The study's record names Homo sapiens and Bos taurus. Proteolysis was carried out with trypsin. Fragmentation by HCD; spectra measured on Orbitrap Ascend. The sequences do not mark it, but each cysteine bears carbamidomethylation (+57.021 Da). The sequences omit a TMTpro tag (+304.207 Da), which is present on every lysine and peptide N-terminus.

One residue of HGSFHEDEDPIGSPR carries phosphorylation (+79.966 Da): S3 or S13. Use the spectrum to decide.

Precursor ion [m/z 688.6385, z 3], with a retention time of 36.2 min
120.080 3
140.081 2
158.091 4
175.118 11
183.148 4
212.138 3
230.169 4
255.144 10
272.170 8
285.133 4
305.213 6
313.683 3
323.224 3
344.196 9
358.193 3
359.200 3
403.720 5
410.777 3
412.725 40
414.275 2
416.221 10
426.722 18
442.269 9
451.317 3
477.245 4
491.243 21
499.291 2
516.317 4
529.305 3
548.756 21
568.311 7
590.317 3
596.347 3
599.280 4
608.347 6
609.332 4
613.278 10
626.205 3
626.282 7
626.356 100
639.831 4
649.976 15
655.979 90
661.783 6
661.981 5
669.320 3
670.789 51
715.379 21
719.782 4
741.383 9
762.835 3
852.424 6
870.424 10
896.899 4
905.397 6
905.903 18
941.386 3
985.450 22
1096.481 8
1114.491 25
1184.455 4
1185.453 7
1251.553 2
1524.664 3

Modified at S3: HGS[Phospho]FHEDEDPIGSPR. Putting the modification on S3 matches y6+ at 626.356, y9+ at 985.450 and y10+ at 1114.491; putting it on S13 does not.

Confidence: high
Ions assigned: Imm-F (120.080) | y1-NH3+ (158.091) | y1+ (175.118) | y2-NH3+ (255.144) | y2+ (272.170) | internal-FH (285.133) | cleaved tag (305.213) | y6++ (313.683) | b4-H3PO4++ (358.193) | y3+ (359.200) | a1+ (414.275) | y4+ (416.221) | b5-H3PO4++ (426.722) | b1+ (442.269) | b6-H3PO4++ (491.243) | b2+ (499.291) | y5+ (529.305) | b7-H3PO4++ (548.756) | b3-H3PO4+ (568.311) | y6-H2O+ (608.347) | y6-NH3+ (609.332) | b8-H3PO4++ (613.278) | y11++ (626.282) | y6+ (626.356) | parent-H3PO4+++ (655.979) | b9-H3PO4++ (670.789) | b4-H3PO4+ (715.379) | b9++ (719.782) | y7+ (741.383) | y14-H3PO4++ (762.835) | y8+ (870.424) | y9+ (985.450) | y10-H2O+ (1096.481) | y10+ (1114.491) | y11+ (1251.553) | y14-H3PO4+ (1524.664)